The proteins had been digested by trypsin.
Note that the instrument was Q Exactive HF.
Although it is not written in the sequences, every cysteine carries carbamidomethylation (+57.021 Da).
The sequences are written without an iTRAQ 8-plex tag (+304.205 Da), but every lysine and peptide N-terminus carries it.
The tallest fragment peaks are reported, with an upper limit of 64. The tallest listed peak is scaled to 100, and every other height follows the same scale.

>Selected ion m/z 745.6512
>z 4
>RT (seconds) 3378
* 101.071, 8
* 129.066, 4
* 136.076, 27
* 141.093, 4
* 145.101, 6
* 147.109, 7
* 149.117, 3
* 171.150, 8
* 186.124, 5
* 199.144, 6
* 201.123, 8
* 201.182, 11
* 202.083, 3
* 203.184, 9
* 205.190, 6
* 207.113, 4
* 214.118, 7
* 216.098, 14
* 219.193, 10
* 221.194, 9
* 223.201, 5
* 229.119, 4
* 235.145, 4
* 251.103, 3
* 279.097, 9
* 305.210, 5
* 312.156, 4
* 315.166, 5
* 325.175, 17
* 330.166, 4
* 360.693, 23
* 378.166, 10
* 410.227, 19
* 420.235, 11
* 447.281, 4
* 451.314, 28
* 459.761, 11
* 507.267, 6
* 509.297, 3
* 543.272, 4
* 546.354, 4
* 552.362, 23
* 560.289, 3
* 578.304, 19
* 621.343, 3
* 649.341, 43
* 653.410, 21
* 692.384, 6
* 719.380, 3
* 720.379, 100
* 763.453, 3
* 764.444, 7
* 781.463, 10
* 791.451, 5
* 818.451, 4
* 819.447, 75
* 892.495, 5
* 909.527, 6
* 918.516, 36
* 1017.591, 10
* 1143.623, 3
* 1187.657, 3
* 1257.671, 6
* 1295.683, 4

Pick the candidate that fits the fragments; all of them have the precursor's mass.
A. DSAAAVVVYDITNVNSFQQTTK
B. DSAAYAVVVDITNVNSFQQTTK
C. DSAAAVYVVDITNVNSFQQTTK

A fits best. Counting the matched b and y ions gives 16 for A, 12 for B and 14 for C.

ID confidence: 0.99
Ion assignments: 101.071: imm Q, 136.076: imm Y, 171.150: int VV-CO, 186.124: int NV-CO, 199.144: int VV, 201.123: int DI-CO, 202.083: int NS, 214.118: int NV, 216.098: int TN, 229.119: int DI, 251.103: int YD-CO, 279.097: int YD, 305.210: whole tag, 312.156: int DIT-H2O, 315.166: int TNV, 330.166: int DIT, 378.166: int VYD, 420.235: b1, 451.314: y1, 507.267: b2, 552.362: y2, 560.289: b3-H2O, 578.304: b3, 621.343: a4, 649.341: b4, 653.410: y3, 692.384: a5, 720.379: b5, 763.453: y4-H2O, 764.444: y4-NH3, 781.463: y4, 791.451: a6, 819.447: b6, 892.495: y5-NH3, 909.527: y5, 918.516: b7, 1017.591: b8, 1143.623: y7, 1257.671: y8, 1295.683: b10